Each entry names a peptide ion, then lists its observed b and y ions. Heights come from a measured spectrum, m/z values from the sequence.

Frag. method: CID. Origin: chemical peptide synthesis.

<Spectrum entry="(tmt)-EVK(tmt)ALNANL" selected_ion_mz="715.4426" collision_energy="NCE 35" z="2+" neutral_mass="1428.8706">
<MZ>359.213 443.792 458.281 486.806 500.334 544.309 557.355 592.874 649.895 815.539 886.576 972.604 999.660 1071.672 1113.703 1184.740</MZ>
<y>40 60 20 40 130 10 370 280 999 30 30 40 40 40 20 20</y>
<assignment>"b1" "b4++" "b2" "y7++" "b5++" "y5" "b6++" "b7++" "b8++" "b3" "b4" "y7" "b5" "y8" "b6" "b7"</assignment>
</Spectrum>

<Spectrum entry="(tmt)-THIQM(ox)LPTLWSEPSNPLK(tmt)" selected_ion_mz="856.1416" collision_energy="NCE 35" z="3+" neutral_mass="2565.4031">
<MZ>293.710 331.218 355.213 376.276 428.731 442.774 485.273 489.360 507.295 533.799 581.361 584.323 586.413 640.865 643.851 700.456 709.419 733.905 750.917 777.421 787.488 799.443 841.942 884.540 890.469 929.503 933.985 969.539 991.006 993.532 1013.583 1050.074 1066.592 1096.075 1100.615 1118.604 1167.639 1280.723 1286.694 1399.778 1466.803 1553.835 1597.879 1682.877</MZ>
<y>10 10 20 180 70 170 120 50 10 20 50 90 430 260 30 80 40 240 160 190 90 130 869 999 90 10 60 200 490 10 110 10 20 100 280 20 30 50 100 10 30 30 20 60</y>
<assignment>"y3++" "b1" "b4++" "y1" "b5++" "y6++" "b6++" "y2" "y7++" "b7++" "b3" "b8++" "y3" "b9++" "y9++" "y4" "b4" "b10++" "y11++" "b11++" "y5" "y12++" "b12++" "y6" "b13++" "y14++" "b14++" "b6" "b15++" "y15++" "y7" "y16++" "b7" "b17++" "y8" "y17++" "b8" "b9" "y9" "y10" "b10" "b11" "y12" "b12"</assignment>
</Spectrum>

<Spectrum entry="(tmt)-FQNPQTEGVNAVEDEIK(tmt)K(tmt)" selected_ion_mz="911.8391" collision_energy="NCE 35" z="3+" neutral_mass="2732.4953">
<MZ>367.270 376.276 377.239 423.812 488.334 505.297 545.847 610.369 619.340 659.903 695.421 716.393 733.534 752.443 801.977 844.451 846.618 895.009 945.499 975.660 1009.562 1058.089 1074.542 1090.687 1115.110 1131.563 1179.621 1219.730 1230.632 1318.798 1344.675 1389.835 1415.712 1503.878 1514.780 1602.947 1643.823 1659.968 1758.850 1789.011 1887.892 1890.058</MZ>
<y>90 330 300 230 879 400 390 20 999 100 200 70 410 340 100 330 260 120 390 240 60 509 350 280 160 180 320 450 220 170 80 110 80 170 80 20 70 60 250 20 40 50</y>
<assignment>"y2++" "y1" "b1" "y3++" "y4++" "b2" "y5++" "y6++" "b3" "y7++" "y8++" "b4" "y2" "y9++" "y10++" "b5" "y3" "y12++" "b6" "y4" "y14++" "y15++" "b7" "y5" "y16++" "b8" "b17++" "y6" "b9" "y7" "b10" "y8" "b11" "y9" "b12" "y10" "b13" "y11" "b14" "y12" "b15" "y13"</assignment>
</Spectrum>

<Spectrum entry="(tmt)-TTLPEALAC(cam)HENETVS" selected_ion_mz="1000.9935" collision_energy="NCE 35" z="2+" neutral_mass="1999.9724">
<MZ>432.266 545.350 642.402 662.350 726.871 771.445 785.364 815.353 835.888 842.482 898.938 955.566 975.384 1026.603 1046.421 1159.505 1186.634 1230.542 1323.693 1456.637</MZ>
<y>250 874 125 250 874 687 187 312 125 437 999 687 500 375 125 125 187 62 125 187</y>
<assignment>"b2" "b3" "b4" "b10++" "b11++" "b5" "y14++" "y7" "y15++" "b6" "b14++" "b7" "y8" "b8" "y9" "y10" "b9" "y11" "b10" "y13"</assignment>
</Spectrum>